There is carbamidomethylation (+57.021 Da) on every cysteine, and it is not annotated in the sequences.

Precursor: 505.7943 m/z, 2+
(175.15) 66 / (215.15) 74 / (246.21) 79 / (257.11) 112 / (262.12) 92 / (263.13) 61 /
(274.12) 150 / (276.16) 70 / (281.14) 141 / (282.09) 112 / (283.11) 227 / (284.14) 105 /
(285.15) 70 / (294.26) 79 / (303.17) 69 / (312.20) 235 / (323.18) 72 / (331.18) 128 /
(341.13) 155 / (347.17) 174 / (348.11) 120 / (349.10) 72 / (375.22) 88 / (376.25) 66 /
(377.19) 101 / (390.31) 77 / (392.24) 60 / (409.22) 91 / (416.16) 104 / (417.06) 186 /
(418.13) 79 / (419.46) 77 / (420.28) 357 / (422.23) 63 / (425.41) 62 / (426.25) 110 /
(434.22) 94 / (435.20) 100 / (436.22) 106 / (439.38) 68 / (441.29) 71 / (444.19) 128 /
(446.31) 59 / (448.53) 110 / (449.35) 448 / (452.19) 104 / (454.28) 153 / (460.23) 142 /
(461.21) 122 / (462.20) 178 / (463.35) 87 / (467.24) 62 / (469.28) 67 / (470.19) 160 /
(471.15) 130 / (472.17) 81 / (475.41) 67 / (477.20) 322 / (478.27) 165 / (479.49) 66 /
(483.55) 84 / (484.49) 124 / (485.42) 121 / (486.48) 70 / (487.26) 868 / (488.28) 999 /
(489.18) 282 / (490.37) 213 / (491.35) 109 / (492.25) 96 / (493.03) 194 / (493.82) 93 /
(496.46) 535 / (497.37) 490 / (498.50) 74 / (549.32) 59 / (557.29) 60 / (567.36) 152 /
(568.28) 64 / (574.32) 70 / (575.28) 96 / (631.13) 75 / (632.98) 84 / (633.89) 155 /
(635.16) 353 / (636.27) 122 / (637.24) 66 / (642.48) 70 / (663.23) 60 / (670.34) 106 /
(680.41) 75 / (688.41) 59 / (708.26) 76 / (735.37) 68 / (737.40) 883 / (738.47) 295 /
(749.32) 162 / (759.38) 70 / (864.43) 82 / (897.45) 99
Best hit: LCGLLIGHK, probability 99%
Chemical formula: C45H79N13O11S | Calculated mass: 1009.5743 Da | Precursor error: -0.2 ppm | Bonds covered: 7 of 8 | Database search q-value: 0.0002 | Protein match: K Homology domain-containing protein (CHLRE_16g672750v5, A8J3F8) | Position in protein: 151-159 | Observed mass: 1009.574 Da | Residues the ladder does not order: G7-H8
Assignments: 737.40: y7, 496.46: parent-18^2, 449.35: y8^2, 738.47: y7 M+1, 341.13: y3, 454.28: y4, 567.36: y5, 274.12: b2, 444.19: b4, 331.18: b3, 426.25: b4-18, 670.34: b6, 897.45: y8, 864.43: b8, 246.21: a2, 680.41: y6, 323.18: y3-18, 303.17: a3, 568.28: y5 M+1, 557.29: b5

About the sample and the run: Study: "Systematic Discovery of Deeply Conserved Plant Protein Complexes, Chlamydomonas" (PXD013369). The sample was sourced from Chlamydomonas reinhardtii. Sample conditions: run type: fraction series; material: whole cells; fraction: 50. Digestion enzyme: trypsin. Fragmentation = CID. Fragment tolerance: 0.5 m/z.